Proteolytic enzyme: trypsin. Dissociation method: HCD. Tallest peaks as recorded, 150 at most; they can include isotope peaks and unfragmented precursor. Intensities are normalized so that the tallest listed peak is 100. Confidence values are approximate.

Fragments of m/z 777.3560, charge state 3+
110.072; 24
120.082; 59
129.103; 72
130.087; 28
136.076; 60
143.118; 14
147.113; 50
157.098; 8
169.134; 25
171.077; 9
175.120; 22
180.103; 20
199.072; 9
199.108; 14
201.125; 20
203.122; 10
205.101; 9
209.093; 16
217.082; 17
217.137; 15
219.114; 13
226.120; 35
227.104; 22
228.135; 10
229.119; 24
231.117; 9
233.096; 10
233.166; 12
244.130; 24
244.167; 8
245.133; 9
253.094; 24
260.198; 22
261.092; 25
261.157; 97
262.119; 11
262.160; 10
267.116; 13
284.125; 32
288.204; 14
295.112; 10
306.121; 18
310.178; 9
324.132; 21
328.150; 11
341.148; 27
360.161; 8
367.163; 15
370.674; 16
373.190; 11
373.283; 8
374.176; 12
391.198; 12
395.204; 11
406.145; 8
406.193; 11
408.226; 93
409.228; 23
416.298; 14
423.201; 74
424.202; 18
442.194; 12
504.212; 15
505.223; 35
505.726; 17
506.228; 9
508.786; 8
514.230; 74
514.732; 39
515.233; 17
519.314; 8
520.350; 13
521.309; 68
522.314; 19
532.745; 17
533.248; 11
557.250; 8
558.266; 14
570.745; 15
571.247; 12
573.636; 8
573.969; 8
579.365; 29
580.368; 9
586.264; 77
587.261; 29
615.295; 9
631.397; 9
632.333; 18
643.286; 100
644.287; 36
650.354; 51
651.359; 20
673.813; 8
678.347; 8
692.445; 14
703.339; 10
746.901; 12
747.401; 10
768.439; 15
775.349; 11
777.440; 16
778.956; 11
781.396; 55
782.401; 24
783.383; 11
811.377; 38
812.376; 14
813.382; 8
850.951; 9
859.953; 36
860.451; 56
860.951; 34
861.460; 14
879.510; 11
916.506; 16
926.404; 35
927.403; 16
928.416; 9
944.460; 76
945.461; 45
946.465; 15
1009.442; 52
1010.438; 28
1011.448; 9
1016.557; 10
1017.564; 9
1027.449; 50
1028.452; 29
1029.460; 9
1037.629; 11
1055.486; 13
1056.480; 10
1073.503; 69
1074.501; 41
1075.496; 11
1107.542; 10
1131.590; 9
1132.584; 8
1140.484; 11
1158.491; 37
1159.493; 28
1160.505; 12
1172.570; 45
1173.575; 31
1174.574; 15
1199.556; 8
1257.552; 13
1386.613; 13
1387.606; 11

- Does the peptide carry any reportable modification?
  Yep: deamidation on Q13.

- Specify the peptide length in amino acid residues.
  The peptide has 20 residues.

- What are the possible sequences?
  HDAVYGPADTMVQ(+0.98)YMELFNK
ID confidence: very strong, 99%
Could also be: none

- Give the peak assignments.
  110.072,Imm-H
120.082,Imm-F
129.103,y1-H2O
130.087,y1-NH3
136.076,Imm-Y
147.113,y1
199.072,int DT-H2O
201.125,int VQ(+0.98)-CO
203.122,int MV-CO
205.101,int TM-CO
217.082,int DT
226.120,int GPA
229.119,int VQ(+0.98)
231.117,int MV
233.096,int TM
244.130,y2-NH3
245.133,y2-NH3 isotope
253.094,b2
261.092,int ME
261.157,y2
262.119,int FN
262.160,y2 isotope
267.116,int YM-CO
284.125,int PAD
295.112,int YM
306.121,b3-H2O
324.132,b3
341.148,int GPAD
360.161,int MVQ(+0.98)
370.674,b7 2+
374.176,int MEL
391.198,y6 2+
395.204,a4
406.193,b8 2+
408.226,y3
409.228,y3 isotope
423.201,b4
424.202,b4 isotope
505.223,b10-H2O 2+
505.726,b10-H2O 2+ isotope
506.228,b10-H2O 2+ 2nd isotope
514.230,b10 2+
514.732,b10 2+ isotope
515.233,b10 2+ 2nd isotope
521.309,y4
522.314,y4 isotope
558.266,a5
570.745,b11-H2O 2+
571.247,b11-H2O 2+ isotope
586.264,b5
615.295,a6
643.286,b6
644.287,b6 isotope
650.354,y5
651.359,y5 isotope
781.396,y6
782.401,y6 isotope
783.383,a8
811.377,b8
812.376,b8 isotope
813.382,b8 2nd isotope
926.404,b9
927.403,b9 isotope
944.460,y7
945.461,y7 isotope
946.465,y7 2nd isotope
1009.442,b10-H2O
1010.438,b10-H2O isotope
1011.448,b10-H2O 2nd isotope
1027.449,b10
1028.452,b10 isotope
1029.460,b10 2nd isotope
1055.486,y8-H2O
1073.503,y8
1074.501,y8 isotope
1075.496,y8 2nd isotope
1140.484,b11-H2O
1158.491,b11
1159.493,b11 isotope
1160.505,b11 2nd isotope
1172.570,y9
1173.575,y9 isotope
1174.574,y9 2nd isotope
1257.552,b12
1386.613,b13
1387.606,b13 isotope

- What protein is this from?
  Mediator of RNA polymerase II transcription subunit 20 (MED20, Q9H944), residues 180 to 199.

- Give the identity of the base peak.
  The ion at m/z 643.286 is b6, corresponding to the first 6 residues (HDAVYG), charge 1+.